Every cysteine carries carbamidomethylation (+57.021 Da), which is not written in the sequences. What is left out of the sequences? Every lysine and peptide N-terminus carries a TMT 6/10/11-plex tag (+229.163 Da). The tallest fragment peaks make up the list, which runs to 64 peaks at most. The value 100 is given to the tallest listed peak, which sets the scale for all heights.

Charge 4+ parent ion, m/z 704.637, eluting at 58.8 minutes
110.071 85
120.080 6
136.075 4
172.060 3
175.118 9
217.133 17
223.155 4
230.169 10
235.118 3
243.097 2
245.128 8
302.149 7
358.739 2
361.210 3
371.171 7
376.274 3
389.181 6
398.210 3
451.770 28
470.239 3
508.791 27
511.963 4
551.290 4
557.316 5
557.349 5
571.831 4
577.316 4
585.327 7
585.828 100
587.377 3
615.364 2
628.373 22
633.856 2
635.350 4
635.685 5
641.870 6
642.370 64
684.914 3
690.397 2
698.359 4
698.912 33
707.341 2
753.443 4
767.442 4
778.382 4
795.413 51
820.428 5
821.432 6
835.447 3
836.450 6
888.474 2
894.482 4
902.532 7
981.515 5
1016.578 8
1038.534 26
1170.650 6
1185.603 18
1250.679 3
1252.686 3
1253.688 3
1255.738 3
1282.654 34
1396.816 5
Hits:
  KEADNPGILHPFGSVPFGYGVR	very high, 99%
PTMs: only the fixed ones
Chemical formula: C125[13C]8H201N31[15N]2O34
Matched intensity: 83%
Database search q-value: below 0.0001
Protein's organism: Mus musculus
Residues whose order the peaks leave open: K1-E2, A3-D4, G18-V21
Identified fragments:
b(7)(2+) 585.828
imm. H 110.071
b(8)(2+) 642.370
y(7) 795.413
y(12) 1282.654
b(9)(2+) 698.912
b(4)(2+) 451.770
b(5)(2+) 508.791
y(10) 1038.534
y(11) 1185.603
int(PF-CO) 217.133
cleaved tag 230.169
y(1) 175.118
b(5) 1016.578
int(PF) 245.128
b(4) 902.532
int(PFG) 302.149
int(PFGS) 389.181
imm. F 120.080
b(7) 1170.650
b(6)(2+) 557.316
b(9) 1396.816
y(9) 981.515
y(8) 894.482
b(7)-NH3(2+) 577.316
b(10)(2+) 767.442
y(7)-NH3 778.382
b(10)(3+) 511.963
y(5) 551.290
imm. Y 136.075
y(6) 698.359
int(HP) 235.118
y(7)(2+) 398.210
b(2)(2+) 358.739
b(8)-NH3(2+) 633.856
int(PGILHP) 615.364
b(9)-NH3(2+) 690.397

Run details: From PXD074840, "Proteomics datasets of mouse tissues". Sample: Mus musculus. Recorded for this sample: strain: C57BL/6N; sex: male and female mixed in TMT set. Protease: trypsin. Peptides were fragmented with HCD and the spectra were recorded on Orbitrap Exploris 240.